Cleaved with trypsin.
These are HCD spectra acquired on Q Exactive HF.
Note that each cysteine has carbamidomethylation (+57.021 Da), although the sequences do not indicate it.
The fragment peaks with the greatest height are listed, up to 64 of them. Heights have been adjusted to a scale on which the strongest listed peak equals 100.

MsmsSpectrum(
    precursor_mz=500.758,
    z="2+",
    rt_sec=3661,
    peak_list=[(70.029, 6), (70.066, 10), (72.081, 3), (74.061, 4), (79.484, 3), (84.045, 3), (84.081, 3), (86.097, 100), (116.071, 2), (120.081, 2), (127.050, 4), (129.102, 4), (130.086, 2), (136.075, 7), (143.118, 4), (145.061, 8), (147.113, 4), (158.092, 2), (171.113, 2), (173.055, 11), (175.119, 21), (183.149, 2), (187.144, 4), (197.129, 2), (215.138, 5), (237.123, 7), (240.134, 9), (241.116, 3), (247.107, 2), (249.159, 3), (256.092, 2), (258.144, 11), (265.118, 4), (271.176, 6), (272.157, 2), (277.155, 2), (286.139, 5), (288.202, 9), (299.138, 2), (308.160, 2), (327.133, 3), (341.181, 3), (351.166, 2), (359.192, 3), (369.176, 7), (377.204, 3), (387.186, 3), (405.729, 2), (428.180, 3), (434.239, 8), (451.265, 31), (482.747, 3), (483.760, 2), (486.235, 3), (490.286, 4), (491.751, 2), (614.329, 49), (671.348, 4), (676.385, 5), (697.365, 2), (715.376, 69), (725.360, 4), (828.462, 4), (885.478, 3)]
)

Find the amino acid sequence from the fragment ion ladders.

For the precursor at m/z 500.758 in charge state 2+, the neutral mass is 999.501 Da.

The y series goes from the C-terminus, and its starting value is water plus a proton (19.018):
y1 175.119: +156.101 = R
y2 288.202: +113.083 = L/I
y3 451.265: +163.063 = Y
y4 614.329: +163.064 = Y
y5 715.376: +101.047 = T
y6 828.462: +113.086 = L/I
y7 885.478: +57.016 = G
What remains between the final y ion and the whole peptide (MH+)? 115.03 = tentatively D

b fragments, read from the N-terminus, starting with one proton (1.007):
b2 173.055: +172.048 = possibly D + G (order not shown)
b3 286.139: +113.084 = L/I
b4 387.186: +101.047 = T

These steps get as far as <gap 115.03>GLTYYLR, leaving the gaps open. Mass does not tell L from I, so L stands for either.

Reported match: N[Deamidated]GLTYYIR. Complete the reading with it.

115.03: N[Deamidated], 115.027 by calculation
Whole peptide: calculated 999.503 Da, measured 999.501.

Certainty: high, 99%
Fragment assignments: immonium T (74.061), immonium L/I (86.097), immonium Y (136.075), int(GL-CO) (143.118), a(2) (145.061), y(1)-NH3 (158.092), int(GL) (171.113), b(2) (173.055), y(1) (175.119), int(LT-CO) (187.144), int(LT-H2O) (197.129), int(LT) (215.138), int(TY-CO) (237.123), int(TY-H2O) (247.107), int(YI-CO) (249.159), a(3) (258.144), int(TY) (265.118), y(2)-NH3 (271.176), int(YI) (277.155), b(3) (286.139), y(2) (288.202), int(YY-CO) (299.138), int(YY) (327.133), a(4) (359.192), b(4)-H2O (369.176), b(4) (387.186), y(6)-H2O++ (405.729), int(TYY) (428.180), y(3)-NH3 (434.239), y(3) (451.265), precursor-H2O++ (491.751), y(4) (614.329), y(5)-H2O (697.365), y(5) (715.376), y(6) (828.462), y(7) (885.478)